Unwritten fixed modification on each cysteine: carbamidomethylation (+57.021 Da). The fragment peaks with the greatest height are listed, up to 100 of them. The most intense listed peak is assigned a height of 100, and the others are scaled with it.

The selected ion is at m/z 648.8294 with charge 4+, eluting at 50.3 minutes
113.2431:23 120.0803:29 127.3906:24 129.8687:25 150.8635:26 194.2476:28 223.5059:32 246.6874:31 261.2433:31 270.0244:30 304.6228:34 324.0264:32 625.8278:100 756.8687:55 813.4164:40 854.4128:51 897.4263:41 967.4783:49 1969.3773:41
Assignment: FGGTKTDFLIFDPKKESTFEER
How sure: 60%
Could also be: none of these [40%]
Neutral mass: 2591.288 Da
Fragment ions:
m/z 625.8278: y10(2+)
m/z 756.8687: y12(2+)
m/z 854.4128: b8
m/z 967.4783: b9
m/z 813.4164: y13(2+)
m/z 120.0803: imm(F)

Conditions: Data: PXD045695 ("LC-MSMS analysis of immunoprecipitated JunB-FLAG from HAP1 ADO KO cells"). Material from Homo sapiens was analysed. The study asks whether N-terminal cysteine proteins are acetylated by NatA or oxidised by the oxygen-sensing enzyme ADO. Here, FLAG-tagged JunB was immunoprecipitated from ADO knockout HAP1 cells treated with control siRNA or siRNA against NAA10 or NAA20, with two biological replicates each. The JunB N-terminal acetylation status was then determined by LC-MS/MS. Recorded for this sample: strain: HAP1; material: cells; genotype: ADO knockout, transfected with JUNB-FLAG plasmid; health: chronic myelogenous leukemia derived cell line; treatment: non-targeting control siRNA; dose: 25 nM siRNA; medium: IMDM; extract: JUNB-FLAG immunoprecipitation (Flag-Trap), Arg-C digest. The measurements used Orbitrap Eclipse as the mass spectrometer and HCD for fragmentation.